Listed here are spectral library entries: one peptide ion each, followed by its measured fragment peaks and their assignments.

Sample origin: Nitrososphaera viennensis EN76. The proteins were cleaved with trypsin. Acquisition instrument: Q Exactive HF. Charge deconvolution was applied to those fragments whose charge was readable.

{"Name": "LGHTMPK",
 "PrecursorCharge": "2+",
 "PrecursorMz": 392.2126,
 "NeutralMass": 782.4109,
 "mz_array": [57.070, 62.030, 64.978, 70.066, 71.086, 72.081, 74.106, 75.249, 84.081, 86.097, 107.967, 110.072, 113.133, 129.102, 130.086, 133.237, 147.113, 149.023, 158.964, 167.034, 195.088, 206.863, 211.073, 226.155, 239.114, 244.166, 278.932, 279.158, 279.897, 280.162, 280.911, 296.135, 296.929, 296.943, 297.907, 298.154, 356.911, 357.066, 373.881, 374.854, 375.206, 383.208, 409.219, 409.860, 427.176, 476.253, 522.249, 525.059, 540.260, 613.312, 652.324, 670.334, 719.444, 783.422],
 "intensity_array": [27, 2, 2, 19, 33, 2, 2, 2, 17, 37, 10, 14, 4, 17, 3, 2, 6, 100, 11, 32, 5, 2, 4, 6, 2, 22, 5, 10, 3, 15, 11, 4, 8, 4, 7, 6, 4, 3, 3, 8, 2, 3, 4, 2, 2, 9, 7, 2, 6, 27, 12, 30, 2, 16],
 "ann": ["", "", "", "imm(P)", "", "", "", "", "imm(K-NH3)", "imm(L/I)", "", "imm(H)", "", "y(1)-H2O", "y(1)-NH3", "", "y(1)", "", "", "", "", "", "", "y(2)-H2O", "", "y(2)", "", "", "", "", "", "int(GHT)", "", "", "", "y(5)-H2O(2+)", "", "", "", "", "y(3)", "precursor-H2O(2+)", "b(4)", "", "int(GHTM)", "y(4)", "b(5)-H2O", "", "b(5)", "y(5)", "y(6)-H2O", "y(6)", "", "precursor"]}
Reliability: almost certain, 99%

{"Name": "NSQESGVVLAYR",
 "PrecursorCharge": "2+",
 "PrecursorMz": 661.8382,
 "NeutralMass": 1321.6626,
 "mz_array": [101.071, 102.055, 120.081, 129.066, 129.102, 136.076, 147.113, 157.061, 159.092, 172.071, 173.092, 174.087, 175.119, 186.124, 187.144, 199.071, 201.087, 202.082, 213.087, 216.098, 217.082, 221.128, 233.092, 235.119, 241.081, 249.124, 258.108, 295.103, 301.186, 312.129, 313.113, 327.131, 328.112, 330.141, 338.181, 345.138, 375.234, 393.140, 409.218, 412.213, 442.156, 459.181, 476.283, 522.303, 554.286, 598.292, 621.371, 623.348, 686.419, 720.440, 724.396, 777.461, 823.416, 853.438, 864.493, 893.470, 900.545, 975.521, 993.535, 1085.572, 1103.582, 1104.567, 1121.588, 1218.606],
 "intensity_array": [40, 14, 14, 6, 11, 40, 6, 6, 5, 5, 7, 15, 25, 4, 5, 4, 10, 16, 7, 10, 5, 5, 5, 5, 5, 5, 8, 4, 6, 14, 9, 5, 5, 19, 16, 8, 6, 5, 25, 4, 4, 6, 14, 32, 4, 7, 55, 15, 6, 10, 22, 46, 28, 5, 100, 5, 4, 11, 90, 5, 19, 9, 18, 13],
 "ann": ["imm(Q)", "imm(E)", "", "", "", "imm(Y)", "", "", "", "", "", "a(2)", "y(1)", "", "", "int(ES-H2O)", "", "b(2)", "", "int(SQ)", "int(ES)", "", "", "", "", "", "int(QE)", "", "", "b(3)-H2O", "b(3)-NH3", "int(SQE-H2O)", "", "b(3)", "y(2)", "int(SQE)", "", "", "y(3)", "", "b(4)-NH3", "b(4)", "", "y(4)", "", "", "y(5)", "", "", "y(6)", "", "y(7)", "", "", "y(8)", "", "", "y(9)-H2O", "y(9)", "", "y(10)-H2O", "y(10)-NH3", "y(10)", ""]}
Reliability: almost certain, 99%

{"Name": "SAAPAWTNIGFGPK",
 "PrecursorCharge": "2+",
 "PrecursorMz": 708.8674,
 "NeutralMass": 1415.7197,
 "mz_array": [99.548, 115.589, 129.102, 129.688, 131.082, 141.096, 141.102, 147.113, 158.484, 158.964, 159.076, 159.092, 169.097, 183.247, 185.092, 230.113, 301.186, 330.128, 355.175, 399.662, 425.092, 455.398, 505.277, 536.788, 550.217, 618.357, 626.264, 700.296, 732.403, 751.364, 781.823, 833.450, 1019.528, 1090.561, 1187.619, 1221.497],
 "intensity_array": [5, 5, 6, 5, 8, 6, 24, 9, 5, 74, 41, 17, 39, 6, 7, 14, 13, 7, 7, 6, 6, 5, 19, 7, 6, 11, 7, 9, 19, 7, 7, 50, 64, 22, 100, 7],
 "ann": ["", "", "y(1)-H2O", "", "a(2)", "", "int(AP-CO)", "y(1)", "", "", "b(2)", "imm(W)", "int(AP)", "", "", "b(3)", "y(3)", "", "int(PAW)", "", "", "", "y(5)", "", "", "y(6)", "", "", "y(7)", "", "", "y(8)", "y(9)", "y(10)", "y(11)", ""]}
Reliability: almost certain, 99%

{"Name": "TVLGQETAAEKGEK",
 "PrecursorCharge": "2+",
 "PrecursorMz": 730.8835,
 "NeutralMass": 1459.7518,
 "mz_array": [101.071, 115.786, 129.102, 134.728, 147.113, 151.235, 158.964, 171.113, 173.129, 175.119, 181.458, 188.139, 201.123, 211.090, 258.145, 269.186, 271.459, 276.154, 299.170, 314.206, 333.176, 347.563, 378.211, 433.065, 461.271, 481.272, 537.261, 545.772, 564.141, 586.293, 589.461, 598.366, 609.359, 611.600, 616.375, 620.347, 621.819, 622.314, 637.364, 661.347, 684.366, 687.274, 712.298, 759.322, 773.413, 789.263, 817.374, 833.348, 833.434, 840.356, 944.470, 962.478, 1014.578, 1073.507, 1090.538, 1091.528, 1122.185, 1129.539, 1134.909, 1147.558, 1260.643, 1332.668, 1442.750],
 "intensity_array": [5, 3, 8, 3, 8, 3, 20, 5, 61, 3, 3, 4, 60, 6, 3, 3, 3, 3, 7, 7, 10, 3, 3, 3, 11, 4, 6, 6, 3, 4, 5, 6, 7, 3, 6, 4, 4, 8, 6, 9, 3, 4, 4, 10, 11, 3, 4, 4, 22, 5, 5, 26, 3, 5, 5, 4, 3, 5, 3, 65, 100, 3, 11],
 "ann": ["imm(Q)", "", "y(1)-H2O", "", "y(1)", "", "", "int(LG)", "a(2)", "", "", "", "b(2)", "", "y(2)-H2O", "", "", "y(2)", "int(LGQ)", "b(3)", "y(3)", "", "", "", "y(4)", "b(5)-H2O", "y(10)-NH3(2+)", "y(10)(2+)", "", "", "", "", "", "", "", "", "y(12)-H2O(2+)", "y(12)-NH3(2+)", "", "y(6)", "", "", "", "", "", "", "", "", "y(8)", "", "y(9)-H2O", "y(9)", "", "y(10)-NH3", "y(10)", "", "", "y(11)-H2O", "", "y(11)", "y(12)", "", ""]}
Reliability: almost certain, 99%

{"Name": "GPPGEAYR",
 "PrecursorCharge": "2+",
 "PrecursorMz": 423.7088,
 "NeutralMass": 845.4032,
 "mz_array": [59.587, 64.978, 70.066, 72.081, 79.584, 84.045, 84.081, 86.097, 101.071, 102.055, 105.968, 106.719, 108.835, 110.060, 110.071, 112.087, 114.589, 115.352, 115.784, 120.081, 127.087, 129.102, 130.086, 136.076, 137.072, 147.113, 155.081, 158.964, 159.076, 161.411, 165.095, 174.685, 174.748, 175.119, 175.912, 187.144, 199.107, 207.112, 210.511, 246.156, 252.135, 253.969, 258.108, 284.123, 313.666, 327.832, 346.671, 355.160, 359.143, 391.753, 395.196, 400.230, 405.851, 407.828, 409.219, 414.189, 419.169, 538.262, 595.282, 618.330, 675.303, 692.335, 798.019, 825.444],
 "intensity_array": [1, 3, 43, 6, 1, 1, 6, 8, 2, 1, 1, 1, 1, 1, 2, 1, 1, 1, 1, 2, 79, 10, 1, 5, 1, 3, 38, 22, 1, 1, 1, 1, 1, 6, 1, 5, 2, 1, 4, 2, 1, 1, 2, 1, 2, 3, 6, 2, 1, 2, 5, 3, 2, 2, 5, 1, 1, 2, 13, 2, 2, 100, 2, 2],
 "ann": ["", "", "imm(P)", "", "", "imm(E-H2O)", "", "", "", "imm(E)", "", "", "", "", "", "imm(R-NH3)", "", "", "", "", "a(2)", "", "", "imm(Y)", "b(2)-H2O", "", "b(2)", "", "", "", "", "", "", "y(1)", "", "", "", "", "", "", "b(3)", "", "int(GEA)", "int(PGE)", "", "", "y(6)(2+)", "int(PGEA)", "", "", "y(7)(2+)", "", "", "", "y(3)", "", "", "y(4)", "y(5)", "", "y(6)-NH3", "y(6)", "", ""]}
Reliability: almost certain, 99%

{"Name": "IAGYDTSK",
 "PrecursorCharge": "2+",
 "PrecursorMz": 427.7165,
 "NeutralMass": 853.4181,
 "mz_array": [60.045, 69.070, 70.066, 71.086, 72.081, 84.045, 84.081, 86.097, 98.985, 101.071, 129.102, 136.076, 139.112, 147.113, 157.134, 175.119, 185.118, 185.128, 193.097, 203.128, 208.953, 216.134, 221.092, 234.145, 242.149, 335.192, 336.119, 359.028, 407.156, 432.208, 437.169, 450.219, 452.269, 508.202, 581.310, 613.283, 652.294, 670.304, 723.327, 741.340],
 "intensity_array": [2, 4, 1, 3, 2, 1, 2, 100, 7, 2, 3, 5, 2, 3, 24, 3, 2, 12, 1, 19, 5, 1, 1, 6, 1, 10, 3, 1, 1, 1, 1, 6, 1, 1, 2, 3, 2, 27, 2, 29],
 "ann": ["imm(S)", "", "", "", "", "", "imm(K-NH3)", "imm(L/I)", "", "", "y(1)-H2O", "imm(Y)", "", "y(1)", "a(2)", "", "", "b(2)", "int(GY-CO)", "", "", "y(2)-H2O", "int(GY)", "y(2)", "b(3)", "y(3)", "int(GYD)", "", "int(AGYD)", "y(4)-H2O", "int(GYDT)", "y(4)", "", "", "", "y(5)", "y(6)-H2O", "y(6)", "y(7)-H2O", "y(7)"]}
Reliability: almost certain, 99%